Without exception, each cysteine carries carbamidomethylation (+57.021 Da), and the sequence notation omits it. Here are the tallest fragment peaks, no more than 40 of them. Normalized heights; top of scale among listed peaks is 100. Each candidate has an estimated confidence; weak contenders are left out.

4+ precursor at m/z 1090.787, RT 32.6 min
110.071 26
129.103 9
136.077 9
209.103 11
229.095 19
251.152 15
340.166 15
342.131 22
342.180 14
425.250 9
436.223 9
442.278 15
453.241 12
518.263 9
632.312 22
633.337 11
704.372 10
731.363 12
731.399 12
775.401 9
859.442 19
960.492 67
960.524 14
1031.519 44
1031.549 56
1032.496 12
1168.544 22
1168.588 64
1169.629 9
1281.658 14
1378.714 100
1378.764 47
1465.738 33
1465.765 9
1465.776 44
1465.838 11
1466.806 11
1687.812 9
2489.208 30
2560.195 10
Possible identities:
  KNNIYAANENGTM(ox)IHLAPEDYTGFTISPIHATQVNNQTR (prob. 90%)
PTMs: oxidation on M13
Formula: C188H291N55O63S
Share of listed intensity explained: 67%
Cleavages seen: 15 of 38
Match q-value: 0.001
Measured neutral mass: 4359.119 Da
Order not shown by the fragments: K1-Y5, N8-H15, P18-I26, Q33-V34, N36-R39
Marked peaks: y12 1378.71, y8 960.49, y10 1168.59, y9 1031.52, y13 1465.74, y22 2489.21, imm H 110.07, int PED 342.13, y5 632.31, y7 859.44, int NN 229.10, b3-NH3 340.17, int IH 251.15, y11 1281.66, int NNI 342.18, b4-NH3 453.24, b5 633.34, int HA 209.10, y23 2560.20, b6 704.37, y4 518.26, b7 775.40, b8-H2O++ 436.22, imm Y 136.08, b15 1687.81

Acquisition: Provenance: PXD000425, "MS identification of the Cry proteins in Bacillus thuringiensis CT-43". Sampled organism(s): Bacillus thuringiensis. The sample: strain: CT-43. The protease used was trypsin.